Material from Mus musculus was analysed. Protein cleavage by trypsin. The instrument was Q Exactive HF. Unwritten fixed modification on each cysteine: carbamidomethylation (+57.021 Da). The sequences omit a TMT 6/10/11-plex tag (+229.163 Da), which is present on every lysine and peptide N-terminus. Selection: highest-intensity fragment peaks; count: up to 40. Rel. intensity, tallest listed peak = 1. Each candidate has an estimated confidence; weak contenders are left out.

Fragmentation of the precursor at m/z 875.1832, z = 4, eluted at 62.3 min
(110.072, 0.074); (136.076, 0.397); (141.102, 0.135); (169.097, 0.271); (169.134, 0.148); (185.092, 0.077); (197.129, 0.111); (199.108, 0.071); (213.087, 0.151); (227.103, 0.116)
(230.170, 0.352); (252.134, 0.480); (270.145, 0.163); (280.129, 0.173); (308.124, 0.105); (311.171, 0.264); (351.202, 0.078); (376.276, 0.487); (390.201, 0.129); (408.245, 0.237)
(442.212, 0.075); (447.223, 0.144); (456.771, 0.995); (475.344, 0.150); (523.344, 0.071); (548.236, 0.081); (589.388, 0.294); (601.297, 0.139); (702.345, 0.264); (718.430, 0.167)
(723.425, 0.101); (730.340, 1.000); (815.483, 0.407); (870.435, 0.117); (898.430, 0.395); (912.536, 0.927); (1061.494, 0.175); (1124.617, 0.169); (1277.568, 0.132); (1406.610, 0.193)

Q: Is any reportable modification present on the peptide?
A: No, there is none to report.

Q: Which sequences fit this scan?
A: CGPGEPAYTDEPVNMSAPATVPDPPENVK
Estimated confidence: 99%

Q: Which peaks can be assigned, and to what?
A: 136.076 (imm. Y); 141.102 (internal PA-CO); 169.097 (internal PA); 169.134 (internal PV-CO); 185.092 (internal PD-CO); 197.129 (internal PV); 199.108 (internal EP-CO); 213.087 (internal PD); 227.103 (internal EP); 230.170 (cleaved tag); 252.134 (internal PAT-H2O); 270.145 (internal PAT); 311.171 (internal PVN); 351.202 (y4-NH3++); 376.276 (y1); 390.201 (b1); 408.245 (y5++); 442.212 (internal PVNM); 447.223 (b2); 456.771 (y6++); 475.344 (y2); 548.236 (internal PAYTD); 589.388 (y3); 601.297 (b4); 702.345 (a5); 718.430 (y4); 730.340 (b5); 815.483 (y5); 870.435 (a7); 898.430 (b7); 912.536 (y6); 1061.494 (b8); 1124.617 (y8); 1277.568 (b10); 1406.610 (b11)

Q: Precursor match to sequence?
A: The calculated m/z comes out at 875.1797, for an error of +4.0 ppm.